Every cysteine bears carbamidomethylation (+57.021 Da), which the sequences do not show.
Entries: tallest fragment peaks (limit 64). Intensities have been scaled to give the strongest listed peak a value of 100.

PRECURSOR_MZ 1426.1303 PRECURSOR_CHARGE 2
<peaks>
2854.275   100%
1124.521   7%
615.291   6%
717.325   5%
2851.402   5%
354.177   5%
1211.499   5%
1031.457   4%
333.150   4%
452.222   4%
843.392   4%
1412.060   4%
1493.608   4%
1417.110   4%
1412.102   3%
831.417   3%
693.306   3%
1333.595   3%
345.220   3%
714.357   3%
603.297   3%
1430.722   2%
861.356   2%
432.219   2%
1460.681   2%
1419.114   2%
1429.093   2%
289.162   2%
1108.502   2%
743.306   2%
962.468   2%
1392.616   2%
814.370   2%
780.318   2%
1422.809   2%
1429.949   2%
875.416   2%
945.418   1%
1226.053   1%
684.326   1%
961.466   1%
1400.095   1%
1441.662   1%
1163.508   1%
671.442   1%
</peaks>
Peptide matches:
1. NAFVGNNIMYSFTTEMGMEVYYNR: firm, 99%
Mass error: +0.3 ppm
Bond coverage: 14 of 23
Protein: Porin (SAMN05444388_101124, A0A1M5FVJ1)
Species: Flavobacterium johnsoniae
Measured neutral mass: 2850.246 Da
Stretches of unproven order: N1-A2, G5-N6, I8-M9, S11-T13, T14-M16, G17-M18, N23-R24
Assigned peaks:
289.162 y2
333.150 b3
432.219 b4
452.222 y3
603.297 b6
615.291 y4
714.357 y5
717.325 b7
843.392 y6
961.466 b9
1031.457 y8
1124.521 b10
1333.595 y22^2+
1392.616 y11
1417.110 precursor-H2O^2+
1441.662 b13-H2O

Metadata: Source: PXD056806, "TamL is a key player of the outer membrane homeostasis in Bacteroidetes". Taxonomy: Flavobacterium johnsoniae. Sample conditions: medium: CYE medium. Proteins were subjected to digestion with trypsin. Instrument of acquisition: timsTOF Pro.